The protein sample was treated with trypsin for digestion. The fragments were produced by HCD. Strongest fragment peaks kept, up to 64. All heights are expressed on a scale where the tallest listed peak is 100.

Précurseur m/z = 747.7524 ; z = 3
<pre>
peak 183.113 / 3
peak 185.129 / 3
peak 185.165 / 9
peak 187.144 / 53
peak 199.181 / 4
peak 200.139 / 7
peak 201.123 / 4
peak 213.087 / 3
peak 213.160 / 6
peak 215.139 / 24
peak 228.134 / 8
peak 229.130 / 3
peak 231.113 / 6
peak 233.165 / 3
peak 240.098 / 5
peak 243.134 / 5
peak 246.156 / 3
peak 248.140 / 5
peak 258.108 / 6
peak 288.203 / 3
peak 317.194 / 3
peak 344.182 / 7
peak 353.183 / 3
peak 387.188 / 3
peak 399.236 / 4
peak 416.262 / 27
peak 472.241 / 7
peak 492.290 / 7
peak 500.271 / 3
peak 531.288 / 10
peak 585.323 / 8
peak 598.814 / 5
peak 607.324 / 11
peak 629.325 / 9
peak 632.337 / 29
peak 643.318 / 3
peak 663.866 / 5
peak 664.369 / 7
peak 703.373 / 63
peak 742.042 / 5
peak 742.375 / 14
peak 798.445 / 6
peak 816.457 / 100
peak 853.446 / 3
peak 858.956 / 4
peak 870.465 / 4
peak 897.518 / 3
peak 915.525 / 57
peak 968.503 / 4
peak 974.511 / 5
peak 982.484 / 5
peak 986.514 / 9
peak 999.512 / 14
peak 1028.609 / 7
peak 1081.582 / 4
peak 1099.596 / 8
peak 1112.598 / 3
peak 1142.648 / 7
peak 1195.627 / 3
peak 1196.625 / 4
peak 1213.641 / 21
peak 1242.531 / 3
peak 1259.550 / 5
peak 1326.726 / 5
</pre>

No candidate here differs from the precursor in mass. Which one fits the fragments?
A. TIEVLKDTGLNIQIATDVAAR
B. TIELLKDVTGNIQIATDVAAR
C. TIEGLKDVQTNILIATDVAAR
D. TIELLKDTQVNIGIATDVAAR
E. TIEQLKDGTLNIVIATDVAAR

E, TIEQLKDGTLNIVIATDVAAR.

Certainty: 99%
Marked peaks: 185.129 int. IA, 185.165 int. IV-CO, 187.144 a2+, 200.139 int. LN-CO, 213.160 int. IV, 215.139 b2+, 228.134 int. LN, 229.130 y2-NH3+, 240.098 int. EQ-H2O, 243.134 int. IE, 246.156 y2+, 258.108 int. EQ, 317.194 y3+, 344.182 b3+, 387.188 int. DGTL, 399.236 y4-NH3+, 416.262 y4+, 472.241 b4+, 531.288 y5+, 585.323 b5+, 598.814 b11-NH3++, 607.324 b11++, 632.337 y6+, 663.866 b12++, 664.369 b12++ isotope, 703.373 y7+, 798.445 y8-H2O+, 816.457 y8+, 897.518 y9-H2O+, 915.525 y9+, 968.503 b9-H2O+, 986.514 b9+, 1028.609 y10+, 1081.582 b10-H2O+, 1099.596 b10+, 1142.648 y11+, 1195.627 b11-H2O+, 1196.625 b11-NH3+, 1213.641 b11+, 1326.726 b12+